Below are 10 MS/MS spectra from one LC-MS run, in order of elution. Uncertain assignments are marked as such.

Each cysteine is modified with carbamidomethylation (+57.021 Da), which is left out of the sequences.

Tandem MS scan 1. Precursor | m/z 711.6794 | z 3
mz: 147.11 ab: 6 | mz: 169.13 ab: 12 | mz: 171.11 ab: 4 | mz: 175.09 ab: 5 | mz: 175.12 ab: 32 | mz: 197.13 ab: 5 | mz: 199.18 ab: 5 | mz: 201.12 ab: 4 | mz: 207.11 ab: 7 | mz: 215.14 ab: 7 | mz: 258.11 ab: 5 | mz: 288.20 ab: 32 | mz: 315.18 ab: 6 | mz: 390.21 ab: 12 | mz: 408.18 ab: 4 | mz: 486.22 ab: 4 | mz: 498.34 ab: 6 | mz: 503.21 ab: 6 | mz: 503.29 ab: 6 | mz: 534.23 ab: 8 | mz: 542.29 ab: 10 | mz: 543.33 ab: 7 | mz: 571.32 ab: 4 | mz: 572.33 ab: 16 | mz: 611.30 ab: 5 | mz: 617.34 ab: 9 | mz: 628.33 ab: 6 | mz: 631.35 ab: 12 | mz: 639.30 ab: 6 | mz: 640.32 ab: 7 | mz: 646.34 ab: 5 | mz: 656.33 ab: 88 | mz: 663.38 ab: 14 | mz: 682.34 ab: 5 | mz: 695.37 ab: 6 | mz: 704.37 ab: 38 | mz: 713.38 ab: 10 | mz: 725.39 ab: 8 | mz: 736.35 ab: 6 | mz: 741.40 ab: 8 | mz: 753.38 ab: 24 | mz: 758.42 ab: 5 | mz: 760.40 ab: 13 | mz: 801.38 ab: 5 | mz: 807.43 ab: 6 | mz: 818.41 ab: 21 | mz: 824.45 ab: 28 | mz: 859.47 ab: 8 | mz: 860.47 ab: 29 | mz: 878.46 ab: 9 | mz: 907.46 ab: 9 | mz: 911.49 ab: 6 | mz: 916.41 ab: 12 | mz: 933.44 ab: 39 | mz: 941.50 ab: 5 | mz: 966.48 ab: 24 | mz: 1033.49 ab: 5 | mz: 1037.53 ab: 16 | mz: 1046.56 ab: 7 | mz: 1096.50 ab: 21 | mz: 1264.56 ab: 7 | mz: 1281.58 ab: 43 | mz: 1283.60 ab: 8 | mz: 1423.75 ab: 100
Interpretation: LGPHHNPVGGAYN(deam)NSNLTNR
Probability correct: 95%
Elemental formula: C90H137N31O30; Neutral mass: 2132.016 Da
Peak labels: {"y1": 175.12, "y3": 390.21, "y4": 503.29, "y5": 617.34, "y6": 704.37, "y7": 818.41, "y8": 933.44, "y9": 1096.50, "y12": 1281.58, "b2": 171.11, "b6": 656.33, "b7": 753.38, "b10": 966.48, "b11": 1037.53, "y7-NH3": 801.38, "y8-NH3": 916.41, "y12-NH3": 1264.56, "b6-NH3": 639.30, "b7-NH3": 736.35, "a6": 628.33, "PV-CO internal": 169.13, "PV internal": 197.13, "LT internal": 215.14, "PHHN internal": 486.22, "PHHNPV internal": 682.34}

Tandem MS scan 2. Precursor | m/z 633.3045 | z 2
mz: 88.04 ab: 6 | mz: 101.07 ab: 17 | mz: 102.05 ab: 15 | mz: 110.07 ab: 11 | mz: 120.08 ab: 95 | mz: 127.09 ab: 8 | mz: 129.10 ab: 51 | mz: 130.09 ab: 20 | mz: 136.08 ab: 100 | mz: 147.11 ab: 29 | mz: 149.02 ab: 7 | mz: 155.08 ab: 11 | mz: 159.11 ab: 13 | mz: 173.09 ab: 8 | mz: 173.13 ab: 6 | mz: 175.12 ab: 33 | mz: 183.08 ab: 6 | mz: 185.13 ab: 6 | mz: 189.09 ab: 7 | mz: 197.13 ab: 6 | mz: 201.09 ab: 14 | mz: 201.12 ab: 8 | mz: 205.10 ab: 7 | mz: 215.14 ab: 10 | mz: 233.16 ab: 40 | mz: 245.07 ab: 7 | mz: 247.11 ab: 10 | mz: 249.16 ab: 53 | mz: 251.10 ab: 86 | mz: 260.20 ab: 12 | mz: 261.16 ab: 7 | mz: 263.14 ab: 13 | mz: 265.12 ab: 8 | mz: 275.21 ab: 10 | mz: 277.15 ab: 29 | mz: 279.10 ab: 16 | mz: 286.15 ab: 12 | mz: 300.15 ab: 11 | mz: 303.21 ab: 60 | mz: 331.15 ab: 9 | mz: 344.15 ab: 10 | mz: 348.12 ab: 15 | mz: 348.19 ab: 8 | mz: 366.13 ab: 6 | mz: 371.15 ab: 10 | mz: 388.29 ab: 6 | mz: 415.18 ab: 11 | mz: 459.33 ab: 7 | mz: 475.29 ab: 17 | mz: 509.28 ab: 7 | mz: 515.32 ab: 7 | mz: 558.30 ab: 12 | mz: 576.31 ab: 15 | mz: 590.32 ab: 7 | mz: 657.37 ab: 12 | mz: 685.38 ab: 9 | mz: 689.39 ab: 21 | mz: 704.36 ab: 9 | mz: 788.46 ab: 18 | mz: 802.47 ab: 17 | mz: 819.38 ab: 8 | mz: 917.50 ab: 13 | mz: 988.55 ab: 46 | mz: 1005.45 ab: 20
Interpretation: IFGEDNN(deam)NTIK
Probability correct: 90%
Elemental formula: C54H84N14O21; Neutral mass: 1264.594 Da
Peak labels: {"y1": 147.11, "y2": 260.20, "y4": 475.29, "y5": 590.32, "y6": 704.36, "y7": 819.38, "y9": 1005.45, "b2": 261.16, "y1-H2O": 129.10, "y1-NH3": 130.09, "a2": 233.16, "imm D": 88.04, "imm E": 102.05, "imm F": 120.08}

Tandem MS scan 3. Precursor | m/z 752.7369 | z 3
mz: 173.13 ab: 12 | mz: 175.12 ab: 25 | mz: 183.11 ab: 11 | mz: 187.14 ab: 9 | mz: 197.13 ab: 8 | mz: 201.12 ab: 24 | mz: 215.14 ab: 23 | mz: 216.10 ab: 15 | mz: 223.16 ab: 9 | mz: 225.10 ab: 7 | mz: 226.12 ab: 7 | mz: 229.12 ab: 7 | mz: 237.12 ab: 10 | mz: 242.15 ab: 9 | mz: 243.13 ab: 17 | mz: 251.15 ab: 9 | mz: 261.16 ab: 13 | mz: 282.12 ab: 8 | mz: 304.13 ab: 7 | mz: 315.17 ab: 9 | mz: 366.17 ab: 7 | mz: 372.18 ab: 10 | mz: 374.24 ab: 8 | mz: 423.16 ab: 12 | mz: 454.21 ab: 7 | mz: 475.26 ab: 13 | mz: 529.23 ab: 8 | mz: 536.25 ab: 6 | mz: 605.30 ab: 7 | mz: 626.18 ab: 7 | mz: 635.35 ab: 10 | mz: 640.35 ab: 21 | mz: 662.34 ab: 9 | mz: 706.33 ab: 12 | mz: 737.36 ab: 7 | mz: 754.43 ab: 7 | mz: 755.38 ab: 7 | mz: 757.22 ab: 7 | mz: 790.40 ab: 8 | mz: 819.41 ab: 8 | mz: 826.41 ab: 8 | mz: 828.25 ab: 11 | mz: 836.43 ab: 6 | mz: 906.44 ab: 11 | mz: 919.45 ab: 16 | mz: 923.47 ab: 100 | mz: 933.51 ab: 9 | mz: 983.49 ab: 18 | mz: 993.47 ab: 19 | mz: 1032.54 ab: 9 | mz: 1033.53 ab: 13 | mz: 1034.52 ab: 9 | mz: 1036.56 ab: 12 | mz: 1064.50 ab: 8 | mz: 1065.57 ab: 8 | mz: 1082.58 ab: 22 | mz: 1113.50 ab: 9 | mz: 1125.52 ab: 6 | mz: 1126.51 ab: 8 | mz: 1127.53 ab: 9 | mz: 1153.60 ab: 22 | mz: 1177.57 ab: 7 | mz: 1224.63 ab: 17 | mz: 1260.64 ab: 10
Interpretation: KDHIFLQLSHLPADQLHSR with an M+1 precursor
Probability correct: 70%
Competing matches: KDHIFLQ(deam)LSHLPADQLHSR (20%)
Neutral mass: 2255.189 Da (M+1 peak)
Peak labels (first sequence): {"y1": 175.12, "y5": 640.35, "y6": 755.38, "y7": 826.41, "y8": 923.47, "y9": 1036.56, "y11": 1260.64, "b6": 754.43, "y6-H2O": 737.36, "y8-NH3": 906.44, "b2-H2O": 226.12, "b9-NH3": 1065.57, "b18-NH3²⁺": 1032.54, "IFL internal": 374.24}

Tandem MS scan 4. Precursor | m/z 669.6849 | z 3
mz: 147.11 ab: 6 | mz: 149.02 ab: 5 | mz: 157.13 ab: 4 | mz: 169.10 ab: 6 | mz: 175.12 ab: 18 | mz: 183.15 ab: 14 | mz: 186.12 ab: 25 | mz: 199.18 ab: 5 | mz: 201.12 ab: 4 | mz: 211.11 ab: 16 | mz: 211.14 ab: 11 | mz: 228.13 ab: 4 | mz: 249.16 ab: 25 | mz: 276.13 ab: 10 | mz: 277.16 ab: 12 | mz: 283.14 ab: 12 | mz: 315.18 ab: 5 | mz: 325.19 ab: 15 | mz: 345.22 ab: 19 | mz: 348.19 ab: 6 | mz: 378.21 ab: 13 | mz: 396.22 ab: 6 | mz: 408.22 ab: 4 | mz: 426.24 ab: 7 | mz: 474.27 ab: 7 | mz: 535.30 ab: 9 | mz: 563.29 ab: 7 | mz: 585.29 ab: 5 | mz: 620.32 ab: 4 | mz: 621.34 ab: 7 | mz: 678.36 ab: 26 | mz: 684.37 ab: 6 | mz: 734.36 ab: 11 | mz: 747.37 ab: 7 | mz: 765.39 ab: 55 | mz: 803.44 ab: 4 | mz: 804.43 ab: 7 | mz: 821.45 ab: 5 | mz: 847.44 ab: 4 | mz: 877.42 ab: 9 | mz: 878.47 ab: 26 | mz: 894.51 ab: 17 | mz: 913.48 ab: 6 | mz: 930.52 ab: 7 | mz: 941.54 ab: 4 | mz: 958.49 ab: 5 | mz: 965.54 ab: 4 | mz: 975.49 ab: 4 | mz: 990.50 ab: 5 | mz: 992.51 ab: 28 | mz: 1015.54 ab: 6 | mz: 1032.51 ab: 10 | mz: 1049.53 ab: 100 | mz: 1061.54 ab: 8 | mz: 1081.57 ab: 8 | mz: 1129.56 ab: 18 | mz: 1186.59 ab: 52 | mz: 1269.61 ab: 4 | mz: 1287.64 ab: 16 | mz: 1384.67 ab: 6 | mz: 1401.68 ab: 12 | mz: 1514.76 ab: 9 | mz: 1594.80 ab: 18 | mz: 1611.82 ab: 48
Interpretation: LN(-nh3)GKPLNTHGNLSGFEGLR
Probability correct: 50%
Competing matches: anything else (50%)
Neutral mass: 2006.033 Da
Peak labels: {"y1": 175.12, "y3": 345.22, "y4": 474.27, "y5": 621.34, "y6": 678.36, "y7": 765.39, "y8": 878.47, "y9": 992.51, "y10": 1049.53, "y11": 1186.59, "y12": 1287.64, "y13": 1401.68, "y14": 1514.76, "y15": 1611.82, "b2": 211.11, "b4": 396.22, "b8": 821.45, "b10": 1015.54, "y7-H2O": 747.37, "y9-NH3": 975.49, "y10-NH3": 1032.51, "y11-NH3²⁺": 585.29, "y15-NH3": 1594.80, "b4-H2O": 378.21, "b8-H2O": 803.44, "b8-NH3": 804.43, "PL-CO internal": 183.15, "GK internal": 186.12, "LS internal": 201.12, "PL internal": 211.14, "LN internal": 228.13, "N(-nh3)GK internal": 283.14, "PLN internal": 325.19, "PLNT internal": 426.24, "PLNTH internal": 563.29, "PLNTHG internal": 620.32}

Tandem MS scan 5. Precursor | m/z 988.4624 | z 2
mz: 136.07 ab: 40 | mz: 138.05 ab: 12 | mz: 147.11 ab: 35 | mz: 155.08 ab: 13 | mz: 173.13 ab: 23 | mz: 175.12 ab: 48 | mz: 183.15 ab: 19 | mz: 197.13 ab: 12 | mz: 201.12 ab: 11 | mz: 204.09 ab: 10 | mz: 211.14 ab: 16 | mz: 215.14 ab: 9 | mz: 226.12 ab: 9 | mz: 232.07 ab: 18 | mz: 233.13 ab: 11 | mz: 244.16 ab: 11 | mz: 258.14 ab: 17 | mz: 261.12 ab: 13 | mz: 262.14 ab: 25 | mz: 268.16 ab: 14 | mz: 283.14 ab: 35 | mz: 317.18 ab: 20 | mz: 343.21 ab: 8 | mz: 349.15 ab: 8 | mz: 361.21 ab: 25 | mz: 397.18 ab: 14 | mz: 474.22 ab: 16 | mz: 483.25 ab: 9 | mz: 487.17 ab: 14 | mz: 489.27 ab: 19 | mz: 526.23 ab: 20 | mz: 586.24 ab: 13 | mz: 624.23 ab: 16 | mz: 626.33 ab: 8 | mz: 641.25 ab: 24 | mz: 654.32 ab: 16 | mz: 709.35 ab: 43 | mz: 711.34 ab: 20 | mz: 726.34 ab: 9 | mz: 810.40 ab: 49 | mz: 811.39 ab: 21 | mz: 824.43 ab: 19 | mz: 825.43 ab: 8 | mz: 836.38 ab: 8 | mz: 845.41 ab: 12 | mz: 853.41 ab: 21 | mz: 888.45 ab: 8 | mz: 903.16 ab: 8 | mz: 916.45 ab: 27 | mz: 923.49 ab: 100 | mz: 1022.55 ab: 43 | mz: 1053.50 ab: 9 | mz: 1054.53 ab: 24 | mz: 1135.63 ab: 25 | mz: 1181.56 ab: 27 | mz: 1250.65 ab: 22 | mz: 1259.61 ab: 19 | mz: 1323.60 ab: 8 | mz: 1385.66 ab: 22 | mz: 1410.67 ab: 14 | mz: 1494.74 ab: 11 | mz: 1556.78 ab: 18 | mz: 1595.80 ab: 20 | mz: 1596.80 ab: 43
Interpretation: ACFPLGFQHATFYSATR with an M+2 precursor
Probability correct: 90%
Elemental formula: C91H128N24O24S; Neutral mass: 1974.910 Da (M+2 peak)
Peak labels: {"y1": 175.12, "y7": 845.41, "y8": 916.45, "y9": 1053.50, "y10": 1181.56, "y12": 1385.66, "y14": 1595.80, "b2": 232.07, "imm Y": 136.07, "y14 13C": 1596.80}

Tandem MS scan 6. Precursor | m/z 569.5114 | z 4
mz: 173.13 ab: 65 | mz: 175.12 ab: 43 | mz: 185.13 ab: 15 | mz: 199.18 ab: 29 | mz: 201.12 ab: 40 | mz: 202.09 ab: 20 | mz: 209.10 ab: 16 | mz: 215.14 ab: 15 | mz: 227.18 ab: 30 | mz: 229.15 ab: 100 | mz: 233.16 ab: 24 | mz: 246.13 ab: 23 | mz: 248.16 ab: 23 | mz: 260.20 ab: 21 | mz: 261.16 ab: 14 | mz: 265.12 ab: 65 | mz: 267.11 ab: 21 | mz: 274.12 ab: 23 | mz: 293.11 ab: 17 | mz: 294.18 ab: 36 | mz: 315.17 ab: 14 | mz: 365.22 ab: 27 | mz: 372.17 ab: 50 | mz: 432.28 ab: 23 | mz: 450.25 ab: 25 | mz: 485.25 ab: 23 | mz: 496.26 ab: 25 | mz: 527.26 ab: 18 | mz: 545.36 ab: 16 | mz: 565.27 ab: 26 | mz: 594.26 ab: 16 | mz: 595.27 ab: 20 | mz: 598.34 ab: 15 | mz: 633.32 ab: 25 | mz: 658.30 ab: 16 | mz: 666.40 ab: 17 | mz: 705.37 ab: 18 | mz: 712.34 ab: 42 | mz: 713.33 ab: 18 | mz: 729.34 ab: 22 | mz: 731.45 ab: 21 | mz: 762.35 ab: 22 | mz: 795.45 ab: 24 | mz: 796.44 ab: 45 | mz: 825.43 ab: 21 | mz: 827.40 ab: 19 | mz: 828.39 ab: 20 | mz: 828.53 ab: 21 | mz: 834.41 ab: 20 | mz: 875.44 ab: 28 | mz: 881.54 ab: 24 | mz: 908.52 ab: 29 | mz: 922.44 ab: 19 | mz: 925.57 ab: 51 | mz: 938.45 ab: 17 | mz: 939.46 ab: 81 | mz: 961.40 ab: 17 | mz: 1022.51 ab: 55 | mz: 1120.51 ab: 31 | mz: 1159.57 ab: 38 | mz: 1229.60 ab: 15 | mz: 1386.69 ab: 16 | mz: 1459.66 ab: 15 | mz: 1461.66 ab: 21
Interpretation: YETEHNN(deam)GVAHFLEHMAFK
Probability correct: 75%
Competing matches: YETEHN(deam)NGVAHFLEHMAFK (15%)
Neutral mass: 2274.016 Da
Peak labels (first sequence): {"y2": 294.18, "y3": 365.22, "y4": 496.26, "y5": 633.32, "y6": 762.35, "y7": 875.44, "y8": 1022.51, "y9": 1159.57, "y12": 1386.69, "b2": 293.11, "a2": 265.12, "HFLE internal": 527.26}

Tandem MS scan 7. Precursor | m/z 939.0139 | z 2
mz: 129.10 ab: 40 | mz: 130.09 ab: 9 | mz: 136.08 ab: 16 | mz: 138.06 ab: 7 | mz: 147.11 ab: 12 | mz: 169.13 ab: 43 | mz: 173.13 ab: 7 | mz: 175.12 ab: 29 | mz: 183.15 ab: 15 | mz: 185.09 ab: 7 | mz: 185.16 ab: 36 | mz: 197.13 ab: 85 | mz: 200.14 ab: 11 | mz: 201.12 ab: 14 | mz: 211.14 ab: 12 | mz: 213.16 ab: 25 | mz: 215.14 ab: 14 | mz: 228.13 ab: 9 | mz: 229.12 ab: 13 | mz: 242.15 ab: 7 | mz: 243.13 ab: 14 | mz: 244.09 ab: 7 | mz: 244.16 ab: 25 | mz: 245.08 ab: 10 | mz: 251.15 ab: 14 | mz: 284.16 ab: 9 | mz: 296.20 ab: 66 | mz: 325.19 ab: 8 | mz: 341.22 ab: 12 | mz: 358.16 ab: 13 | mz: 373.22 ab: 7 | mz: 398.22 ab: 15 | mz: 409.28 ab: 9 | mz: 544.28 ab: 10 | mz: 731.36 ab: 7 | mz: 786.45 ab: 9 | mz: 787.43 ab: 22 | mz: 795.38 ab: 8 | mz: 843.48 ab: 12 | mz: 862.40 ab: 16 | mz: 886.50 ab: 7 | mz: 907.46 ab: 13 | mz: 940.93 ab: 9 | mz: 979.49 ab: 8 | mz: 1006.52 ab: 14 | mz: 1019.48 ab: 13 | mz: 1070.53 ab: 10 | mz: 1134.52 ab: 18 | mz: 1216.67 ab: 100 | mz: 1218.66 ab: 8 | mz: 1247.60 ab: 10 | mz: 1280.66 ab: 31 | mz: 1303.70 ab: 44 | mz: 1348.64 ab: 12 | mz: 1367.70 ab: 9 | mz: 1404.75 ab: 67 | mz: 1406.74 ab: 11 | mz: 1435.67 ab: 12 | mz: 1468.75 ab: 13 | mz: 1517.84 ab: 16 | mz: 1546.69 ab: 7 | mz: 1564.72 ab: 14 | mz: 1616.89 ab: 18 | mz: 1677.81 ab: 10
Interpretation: PVVITSPIYGSM(ox)TGIIGR
Probability correct: 90%
Elemental formula: C84H141N21O25S; Neutral mass: 1876.013 Da
Peak labels: {"y1": 175.12, "y9": 907.46, "y10": 1070.53, "y12": 1280.66, "y13": 1367.70, "y14": 1468.75, "b2": 197.13, "b3": 296.20, "b4": 409.28, "y8-CH4SO": 786.45, "y10-CH4SO": 1006.52, "y12-CH4SO": 1216.67, "y13-CH4SO": 1303.70, "y14-CH4SO": 1404.75, "y16-CH4SO": 1616.89, "a2": 169.13, "GIIG internal": 341.22, "imm Y": 136.08}

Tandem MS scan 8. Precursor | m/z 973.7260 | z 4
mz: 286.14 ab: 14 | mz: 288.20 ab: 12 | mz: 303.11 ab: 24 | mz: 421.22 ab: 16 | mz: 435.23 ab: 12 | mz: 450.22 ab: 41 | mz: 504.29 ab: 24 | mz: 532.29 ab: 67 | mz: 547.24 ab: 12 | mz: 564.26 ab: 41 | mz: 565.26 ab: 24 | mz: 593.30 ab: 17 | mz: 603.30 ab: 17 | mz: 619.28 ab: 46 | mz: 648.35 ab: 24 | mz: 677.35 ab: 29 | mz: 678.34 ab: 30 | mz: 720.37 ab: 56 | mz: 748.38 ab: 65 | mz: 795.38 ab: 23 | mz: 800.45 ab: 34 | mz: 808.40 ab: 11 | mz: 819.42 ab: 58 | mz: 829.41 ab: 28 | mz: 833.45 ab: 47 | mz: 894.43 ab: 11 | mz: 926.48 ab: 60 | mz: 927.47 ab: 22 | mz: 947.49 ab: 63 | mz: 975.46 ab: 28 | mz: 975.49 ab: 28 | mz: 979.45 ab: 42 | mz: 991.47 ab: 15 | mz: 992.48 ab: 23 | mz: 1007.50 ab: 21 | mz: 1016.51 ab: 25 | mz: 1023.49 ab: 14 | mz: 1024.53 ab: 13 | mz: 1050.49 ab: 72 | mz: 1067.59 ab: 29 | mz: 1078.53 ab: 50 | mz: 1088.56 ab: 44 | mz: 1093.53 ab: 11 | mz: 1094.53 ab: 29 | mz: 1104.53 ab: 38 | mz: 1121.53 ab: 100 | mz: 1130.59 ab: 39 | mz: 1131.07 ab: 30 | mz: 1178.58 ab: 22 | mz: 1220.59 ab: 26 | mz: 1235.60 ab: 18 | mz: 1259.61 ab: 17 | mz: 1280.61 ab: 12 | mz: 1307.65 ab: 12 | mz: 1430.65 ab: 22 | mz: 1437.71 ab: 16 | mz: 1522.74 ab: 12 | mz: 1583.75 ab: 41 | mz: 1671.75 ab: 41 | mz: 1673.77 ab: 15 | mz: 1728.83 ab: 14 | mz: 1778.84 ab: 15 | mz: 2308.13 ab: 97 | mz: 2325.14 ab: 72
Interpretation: ADLPSHVLNM(ox)LDNFPPSLHPMSQLVAACAALNSESK with an M+1 precursor
Probability correct: 80%
Competing matches: ADLPSHVLNMLDNFPPSLHPM(ox)SQLVAACAALNSESK with an M+1 precursor (10%); anything else (10%)
Neutral mass: 3890.875 Da (M+1 peak)
Peak labels (first sequence): {"y4": 450.22, "y5": 564.26, "y6": 677.35, "y7": 748.38, "y8": 819.42, "y9": 979.45, "y10": 1050.49, "y11": 1121.53, "y12": 1220.59, "y22": 2308.13, "y34³⁺": 1235.60, "b7": 720.37, "b8": 833.45, "b9": 947.49, "b10": 1094.53, "b14": 1583.75, "y5-NH3": 547.24, "b21-H2O": 2325.14, "AAC internal": 303.11, "PSHV internal": 421.22, "LPSH internal": 435.23, "PPSLH internal": 532.29, "PSHVLN internal": 648.35}

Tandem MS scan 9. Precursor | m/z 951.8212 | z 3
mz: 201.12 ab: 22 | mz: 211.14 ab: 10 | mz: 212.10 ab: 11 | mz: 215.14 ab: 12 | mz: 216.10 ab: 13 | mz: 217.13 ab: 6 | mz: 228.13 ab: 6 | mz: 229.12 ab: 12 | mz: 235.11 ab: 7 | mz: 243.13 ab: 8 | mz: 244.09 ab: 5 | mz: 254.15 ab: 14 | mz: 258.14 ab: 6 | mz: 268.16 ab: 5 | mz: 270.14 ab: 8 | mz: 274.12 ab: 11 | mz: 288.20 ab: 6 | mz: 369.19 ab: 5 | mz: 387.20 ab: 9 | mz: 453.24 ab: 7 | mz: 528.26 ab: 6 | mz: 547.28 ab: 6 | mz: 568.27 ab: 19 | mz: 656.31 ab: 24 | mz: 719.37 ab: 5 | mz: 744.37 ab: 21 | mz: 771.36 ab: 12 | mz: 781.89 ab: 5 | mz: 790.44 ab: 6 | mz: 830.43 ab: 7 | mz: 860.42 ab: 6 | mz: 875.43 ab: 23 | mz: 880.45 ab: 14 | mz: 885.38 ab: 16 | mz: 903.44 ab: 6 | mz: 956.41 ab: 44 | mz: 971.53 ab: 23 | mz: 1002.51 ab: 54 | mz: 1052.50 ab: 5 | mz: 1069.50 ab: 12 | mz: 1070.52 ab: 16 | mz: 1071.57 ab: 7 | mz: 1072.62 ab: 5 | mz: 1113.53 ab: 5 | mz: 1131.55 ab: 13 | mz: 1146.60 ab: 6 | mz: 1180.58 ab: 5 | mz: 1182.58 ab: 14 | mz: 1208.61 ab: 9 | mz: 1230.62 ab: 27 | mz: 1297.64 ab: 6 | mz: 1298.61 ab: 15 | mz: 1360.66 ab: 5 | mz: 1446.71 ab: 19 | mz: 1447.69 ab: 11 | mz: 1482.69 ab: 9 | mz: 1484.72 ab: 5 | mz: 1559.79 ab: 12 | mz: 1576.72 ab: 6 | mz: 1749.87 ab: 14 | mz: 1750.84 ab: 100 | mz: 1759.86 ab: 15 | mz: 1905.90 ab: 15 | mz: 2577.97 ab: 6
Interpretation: IGSFSQVLSAIPGLGQDLLANDQESHR with an M+1 precursor
Probability correct: 90%
Elemental formula: C123H198N36O42; Neutral mass: 2852.442 Da (M+1 peak)
Peak labels: {"y4": 528.26, "y5": 656.31, "y7": 885.38, "y8": 956.41, "y9": 1069.50, "y10": 1182.58, "y11": 1297.64, "y13": 1482.69, "y16": 1749.87, "y16²⁺": 875.43, "b3": 258.14, "b7": 719.37, "y9-NH3": 1052.50, "b4-H2O": 387.20, "GLG internal": 228.13, "IPG internal": 268.16, "PGLGQ internal": 453.24, "PGLGQD internal": 568.27}

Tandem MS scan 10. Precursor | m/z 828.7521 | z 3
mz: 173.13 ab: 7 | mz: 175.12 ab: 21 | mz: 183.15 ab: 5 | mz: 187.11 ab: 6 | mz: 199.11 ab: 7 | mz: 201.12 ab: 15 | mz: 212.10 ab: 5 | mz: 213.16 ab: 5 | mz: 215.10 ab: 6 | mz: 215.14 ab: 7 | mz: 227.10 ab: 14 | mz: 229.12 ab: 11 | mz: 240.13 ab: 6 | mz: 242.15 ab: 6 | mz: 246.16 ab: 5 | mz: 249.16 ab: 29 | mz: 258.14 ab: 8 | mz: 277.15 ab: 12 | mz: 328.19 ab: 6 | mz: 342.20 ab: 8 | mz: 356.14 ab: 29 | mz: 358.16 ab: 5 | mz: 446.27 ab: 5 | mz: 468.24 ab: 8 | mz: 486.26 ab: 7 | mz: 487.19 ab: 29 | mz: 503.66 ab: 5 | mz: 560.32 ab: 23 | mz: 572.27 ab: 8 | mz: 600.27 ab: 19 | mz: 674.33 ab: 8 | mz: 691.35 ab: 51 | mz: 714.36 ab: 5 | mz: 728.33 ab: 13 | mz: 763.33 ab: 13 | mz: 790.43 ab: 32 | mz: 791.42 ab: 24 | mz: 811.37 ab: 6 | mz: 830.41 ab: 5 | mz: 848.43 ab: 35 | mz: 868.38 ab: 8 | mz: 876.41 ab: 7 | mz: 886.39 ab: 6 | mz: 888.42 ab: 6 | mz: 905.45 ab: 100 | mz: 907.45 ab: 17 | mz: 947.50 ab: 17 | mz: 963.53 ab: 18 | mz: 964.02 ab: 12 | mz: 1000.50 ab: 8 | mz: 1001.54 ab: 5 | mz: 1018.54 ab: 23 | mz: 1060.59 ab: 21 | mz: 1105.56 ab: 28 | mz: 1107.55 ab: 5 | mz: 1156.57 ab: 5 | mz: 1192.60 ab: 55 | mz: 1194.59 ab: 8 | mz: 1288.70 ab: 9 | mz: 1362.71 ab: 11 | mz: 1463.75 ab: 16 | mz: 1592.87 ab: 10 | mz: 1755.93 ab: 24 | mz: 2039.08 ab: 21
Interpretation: IYPEEM(ox)IQTGISSIDVMNSIAR with an M+1 precursor
Probability correct: 85%
Competing matches: anything else (15%)
Elemental formula: C106H175N27O37S2; Neutral mass: 2483.234 Da (M+1 peak)
Peak labels: {"y1": 175.12, "y2": 246.16, "y4": 446.27, "y5": 560.32, "y6": 691.35, "y7": 790.43, "y8": 905.45, "y9": 1018.54, "y10": 1105.56, "y11": 1192.60, "y13": 1362.71, "y14": 1463.75, "b2": 277.15, "y6-NH3": 674.33, "y8-NH3": 888.42, "a2": 249.16, "IS-CO internal": 173.13, "DV-CO internal": 187.11, "PE-CO internal": 199.11, "IS internal": 201.12, "DV internal": 215.10, "PE internal": 227.10, "ID internal": 229.12, "GIS-H2O internal": 240.13, "IQ internal": 242.15, "GIS internal": 258.14, "IDV internal": 328.19, "PEE internal": 356.14}

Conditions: This one is from Schistosoma mansoni. The study maps the proteins of the esophagus and gut of adult Schistosoma mansoni to find vaccine candidates targeted by protective immunity. Dissected esophageal fragments and male heads were compared by shotgun proteomics with the posterior third of the male body, used as a reference proteome for relative quantification. Protease used: trypsin.